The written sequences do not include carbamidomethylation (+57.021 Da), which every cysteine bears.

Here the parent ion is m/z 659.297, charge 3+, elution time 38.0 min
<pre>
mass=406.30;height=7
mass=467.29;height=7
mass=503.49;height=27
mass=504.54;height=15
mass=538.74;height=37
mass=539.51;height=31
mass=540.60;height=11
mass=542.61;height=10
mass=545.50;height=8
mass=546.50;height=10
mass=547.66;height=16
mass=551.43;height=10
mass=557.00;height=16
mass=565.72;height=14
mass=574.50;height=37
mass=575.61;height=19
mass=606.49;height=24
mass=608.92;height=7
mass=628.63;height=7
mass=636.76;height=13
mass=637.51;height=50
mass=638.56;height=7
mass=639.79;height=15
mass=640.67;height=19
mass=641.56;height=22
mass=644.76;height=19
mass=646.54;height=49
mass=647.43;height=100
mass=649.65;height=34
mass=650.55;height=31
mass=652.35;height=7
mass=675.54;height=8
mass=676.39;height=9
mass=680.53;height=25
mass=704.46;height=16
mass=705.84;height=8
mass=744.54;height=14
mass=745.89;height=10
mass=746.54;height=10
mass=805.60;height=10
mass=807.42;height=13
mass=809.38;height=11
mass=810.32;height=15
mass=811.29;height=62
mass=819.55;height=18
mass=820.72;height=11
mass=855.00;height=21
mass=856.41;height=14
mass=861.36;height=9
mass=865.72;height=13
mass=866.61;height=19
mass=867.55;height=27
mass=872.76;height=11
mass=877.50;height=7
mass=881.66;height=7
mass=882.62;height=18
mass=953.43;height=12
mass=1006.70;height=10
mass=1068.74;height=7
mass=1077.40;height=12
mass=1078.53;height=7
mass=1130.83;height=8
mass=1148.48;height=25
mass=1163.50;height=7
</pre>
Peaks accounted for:
- y(5), 551.43
- y(6) +E, 680.53
- y(7)(2+) +M, 406.30
- y(8) +A, 882.62
- y(9) +A, 953.43
- y(10) +D, 1068.74
- y(14)(2+), 746.54
- y(16)(2+) +LE, 867.55
- b(4)-H2O, 467.29
- b(9)-H2O(2+), 503.49
- b(11)-H2O(2+), 574.50
- b(13)-H2O(2+), 704.46
- b(15)-H2O(2+), 819.55
- b(16)-H2O(2+), 855.00
- y(15)(2+) or y(7), 811.29
Top hit: QNLEGDHNDAAMETEAPK[Label:13C(6)]
Confidence: confident
Elemental formula: C73[13C]6H124N24O33S | Monoisotopic mass: 1974.8685 Da | Explained intensity: 26% | Cleavages seen: 8 of 17 | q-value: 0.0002 | Protein's organism: Mus musculus | Order not shown by the fragments: Q1-N2, L3-E4, G5-N8, T14-K18

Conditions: Organism of origin: Mus musculus. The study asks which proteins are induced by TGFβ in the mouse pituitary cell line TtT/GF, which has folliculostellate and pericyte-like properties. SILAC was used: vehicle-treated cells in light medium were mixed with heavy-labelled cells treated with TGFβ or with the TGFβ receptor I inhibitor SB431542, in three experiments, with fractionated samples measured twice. Conditions of this sample: strain: TtT/GF; material: cultured cells; silac mix: vehicle (light) and SB431542 TGFβ receptor I inhibitor (heavy); fraction: fraction 3. Digestion was done with trypsin. MS used: LTQ Orbitrap. Fragment tolerance: 0.5 m/z.